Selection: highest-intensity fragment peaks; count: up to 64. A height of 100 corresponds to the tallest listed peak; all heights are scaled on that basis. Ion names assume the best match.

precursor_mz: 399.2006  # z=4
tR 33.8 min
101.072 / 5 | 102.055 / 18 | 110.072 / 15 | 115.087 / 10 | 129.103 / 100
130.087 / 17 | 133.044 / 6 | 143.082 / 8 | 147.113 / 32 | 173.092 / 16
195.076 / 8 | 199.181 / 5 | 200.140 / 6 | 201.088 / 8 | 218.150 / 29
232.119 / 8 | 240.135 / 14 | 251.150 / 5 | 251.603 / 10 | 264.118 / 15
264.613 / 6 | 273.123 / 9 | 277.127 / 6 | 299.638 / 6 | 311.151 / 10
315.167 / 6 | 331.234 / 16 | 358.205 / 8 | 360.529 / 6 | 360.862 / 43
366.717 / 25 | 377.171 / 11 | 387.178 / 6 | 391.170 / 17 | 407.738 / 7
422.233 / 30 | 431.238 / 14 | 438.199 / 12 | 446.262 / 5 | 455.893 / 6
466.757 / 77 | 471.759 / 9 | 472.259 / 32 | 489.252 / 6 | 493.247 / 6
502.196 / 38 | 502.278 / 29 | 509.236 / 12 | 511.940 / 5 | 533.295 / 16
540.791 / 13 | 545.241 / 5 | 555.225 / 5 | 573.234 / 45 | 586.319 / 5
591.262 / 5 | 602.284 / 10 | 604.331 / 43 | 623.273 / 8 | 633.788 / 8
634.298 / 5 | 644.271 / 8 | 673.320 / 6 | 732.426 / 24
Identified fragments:
- 102.06: a1
- 115.09: int(AA-CO)
- 129.10: y1-H2O
- 130.09: y1-NH3
- 143.08: int(AA)
- 147.11: y1
- 173.09: int(AE-CO)
- 200.14: y2-H2O
- 201.09: int(AE)
- 218.15: y2
- 251.60: b4-H2O²⁺
- 315.17: int(KDA)
- 331.23: y3
- 358.21: y7-NH3²⁺
- 366.72: y7²⁺
- 422.23: y8-H2O²⁺
- 431.24: y8²⁺
- 446.26: y4
- 466.76: y9²⁺
- 502.20: b4-H2O
- 502.28: y10²⁺
- 533.30: y5
- 573.23: b5-H2O
- 586.32: y6-H2O
- 604.33: y6
- 623.27: b12-H2O²⁺
- 644.27: b6-H2O
- 732.43: y7
Proposed sequence: EM(ox)KDAAAEKASDIAK (99%)
Calculated mass: 1592.7716 Da | Precursor error: +1.1 ppm | Explained intensity: 65% | Precursor neutral mass: 1592.773 Da

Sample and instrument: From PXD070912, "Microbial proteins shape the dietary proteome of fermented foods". Conditions of this sample: material: tempeh; extract: SDS lysate, S-Trap tryptic peptides. The digestion used trypsin. Spectra were recorded on Orbitrap Exploris 480 using HCD fragmentation.